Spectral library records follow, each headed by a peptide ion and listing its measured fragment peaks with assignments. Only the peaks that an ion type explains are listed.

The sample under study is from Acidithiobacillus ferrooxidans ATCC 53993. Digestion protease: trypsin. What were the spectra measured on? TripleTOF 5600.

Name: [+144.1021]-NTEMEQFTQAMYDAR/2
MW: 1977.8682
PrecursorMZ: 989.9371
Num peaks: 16
246.1581 82 y2
361.1789 15 y3
489.2371 100 b3
592.2834 16 a4
620.2858 33 b4
726.3306 31 y6
877.3768 59 b6
955.4219 47 y8
1024.4581 30 b7
1102.4958 62 y9
1230.5583 45 y10
1324.5759 19 b10
1359.5933 37 y11
1490.6409 80 y12
1619.6694 31 y13
1720.7570 54 y14
Reliability: 99%

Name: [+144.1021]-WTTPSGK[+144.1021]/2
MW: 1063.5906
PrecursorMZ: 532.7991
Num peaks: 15
145.1099 32 intact tag
291.2177 59 y1
303.1945 18 a1
331.1863 38 b1
348.2348 75 y2
414.2300 13 b2-H2O
432.2337 15 b2
435.2708 69 y3
514.3177 13 y4-H2O
515.2795 20 b3-H2O
615.3585 29 y5-H2O
630.3409 14 b4
633.3671 78 y5
716.4171 17 y6-H2O
734.4161 100 y6
Reliability: 95%